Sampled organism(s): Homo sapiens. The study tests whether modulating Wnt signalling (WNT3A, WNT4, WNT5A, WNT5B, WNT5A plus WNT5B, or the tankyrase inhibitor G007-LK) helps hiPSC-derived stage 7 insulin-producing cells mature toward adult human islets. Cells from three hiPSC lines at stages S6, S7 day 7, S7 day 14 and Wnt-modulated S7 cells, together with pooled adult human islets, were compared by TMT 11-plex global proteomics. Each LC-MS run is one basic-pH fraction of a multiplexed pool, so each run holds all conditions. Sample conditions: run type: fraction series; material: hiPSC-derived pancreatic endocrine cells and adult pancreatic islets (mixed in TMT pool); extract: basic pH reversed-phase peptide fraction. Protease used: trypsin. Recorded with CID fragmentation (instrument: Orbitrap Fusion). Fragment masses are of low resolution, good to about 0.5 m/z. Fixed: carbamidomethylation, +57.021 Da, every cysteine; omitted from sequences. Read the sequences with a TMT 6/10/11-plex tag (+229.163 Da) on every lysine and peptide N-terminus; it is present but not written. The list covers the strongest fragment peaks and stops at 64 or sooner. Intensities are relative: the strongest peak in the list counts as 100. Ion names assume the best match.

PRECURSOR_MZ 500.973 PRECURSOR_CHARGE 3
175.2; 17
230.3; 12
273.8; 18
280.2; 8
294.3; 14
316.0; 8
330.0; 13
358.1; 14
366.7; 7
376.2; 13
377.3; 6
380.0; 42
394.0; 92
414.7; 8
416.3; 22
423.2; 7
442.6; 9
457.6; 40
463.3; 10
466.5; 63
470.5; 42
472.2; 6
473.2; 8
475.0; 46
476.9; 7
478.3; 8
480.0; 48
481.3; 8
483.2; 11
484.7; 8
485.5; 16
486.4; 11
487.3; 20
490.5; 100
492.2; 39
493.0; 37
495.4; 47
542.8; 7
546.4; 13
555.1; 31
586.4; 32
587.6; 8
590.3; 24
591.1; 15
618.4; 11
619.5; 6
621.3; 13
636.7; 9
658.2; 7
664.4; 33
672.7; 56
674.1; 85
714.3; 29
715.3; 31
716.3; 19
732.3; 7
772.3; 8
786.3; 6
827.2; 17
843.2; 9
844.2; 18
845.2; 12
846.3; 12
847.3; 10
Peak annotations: 175.2 [y1]; 618.4 [y5]; 715.3 [y6]; 358.1 [y6²⁺]; 457.6 [y8²⁺]; 294.3 [b1²⁺]; 330.0 [b2²⁺]; 394.0 [b3²⁺]; 442.6 [b4²⁺]; 555.1 [b6²⁺]; 590.3 [b7²⁺]; 376.2 [y3-NH3]; 495.4 [prec-H2O³⁺]; 716.3 [y6 M+1]
Proposed peptide: KAQPPQAFR (prob. 99%)
Mods: only the fixed ones; Elemental formula: C63[13C]8H115N17[15N]2O16; Backbone bonds with an ion: 7 of 8; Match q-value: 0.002; From protein: AT-rich interactive domain-containing protein 3A (ARID3A, Q99856); Measured neutral mass: 1499.897 Da; Order taken from the database: P5-Q6